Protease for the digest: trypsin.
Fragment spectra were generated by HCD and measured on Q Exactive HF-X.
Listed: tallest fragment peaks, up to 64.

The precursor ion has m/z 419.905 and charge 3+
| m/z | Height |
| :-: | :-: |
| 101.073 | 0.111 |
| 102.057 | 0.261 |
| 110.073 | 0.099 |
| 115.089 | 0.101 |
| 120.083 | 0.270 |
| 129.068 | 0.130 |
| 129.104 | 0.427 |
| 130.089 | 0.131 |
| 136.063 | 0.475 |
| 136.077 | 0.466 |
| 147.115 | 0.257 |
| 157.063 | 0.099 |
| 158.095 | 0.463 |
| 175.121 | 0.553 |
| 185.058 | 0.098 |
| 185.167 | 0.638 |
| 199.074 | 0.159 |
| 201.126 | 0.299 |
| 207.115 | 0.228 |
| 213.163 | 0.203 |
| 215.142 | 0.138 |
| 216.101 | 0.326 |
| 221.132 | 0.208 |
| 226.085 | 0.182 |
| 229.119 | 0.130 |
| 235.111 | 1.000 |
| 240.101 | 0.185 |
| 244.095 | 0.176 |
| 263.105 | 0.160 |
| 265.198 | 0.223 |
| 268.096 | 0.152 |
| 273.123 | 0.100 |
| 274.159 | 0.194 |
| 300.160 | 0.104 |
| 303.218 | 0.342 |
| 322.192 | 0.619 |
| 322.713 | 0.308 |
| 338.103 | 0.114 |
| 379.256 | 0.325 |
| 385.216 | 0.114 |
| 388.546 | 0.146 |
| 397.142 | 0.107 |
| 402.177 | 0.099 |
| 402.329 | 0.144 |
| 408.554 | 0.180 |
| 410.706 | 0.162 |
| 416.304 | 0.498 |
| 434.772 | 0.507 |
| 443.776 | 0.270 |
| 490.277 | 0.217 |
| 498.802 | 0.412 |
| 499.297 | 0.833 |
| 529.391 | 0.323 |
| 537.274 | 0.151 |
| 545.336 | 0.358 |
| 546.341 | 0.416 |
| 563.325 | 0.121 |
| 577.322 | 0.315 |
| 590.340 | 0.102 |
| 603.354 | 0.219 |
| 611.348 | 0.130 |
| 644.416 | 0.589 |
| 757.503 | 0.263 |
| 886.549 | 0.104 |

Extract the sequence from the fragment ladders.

The precursor appears at m/z 419.905 with charge 3+; its neutral mass is 1256.693 Da.

The y ions, taken from the C-terminus, build up from water plus a proton (19.018):
y1 175.121: +156.103 = R
y2 303.218: +128.097 = K
y3 416.304: +113.086 = L/I
y4 529.391: +113.087 = L/I
y5 644.416: +115.025 = D
y6 757.503: +113.087 = L/I
y7 886.549: +129.046 = E
Last y ion to MH+: 371.15 = an unread stretch

Combined: {371.15}ELDLLKR. These steps give only the mass of each gap. I and L are not distinguished.

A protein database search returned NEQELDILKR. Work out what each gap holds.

371.15 = NEQ (calculated 371.144)
The peptide's calculated mass is 1256.672 Da.

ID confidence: near certain
Ion assignments: {"y1 +R": 175.121, "y2 +K": 303.218, "y3 +L": 416.304, "y4 +I": 529.391, "y4++": 265.198, "y5 +D": 644.416, "y5++": 322.713, "y6 +L": 757.503, "y6++": 379.256, "y7 +E": 886.549, "y7++": 443.776, "b2 +NE": 244.095, "y1-NH3": 158.095, "y7-H2O++": 434.772, "y8-H2O++": 498.802, "y8-NH3++": 499.297, "y9-H2O++": 563.325, "b2-H2O": 226.085, "a2": 216.101, "imm(Q)": 101.073, "imm(E)": 102.057}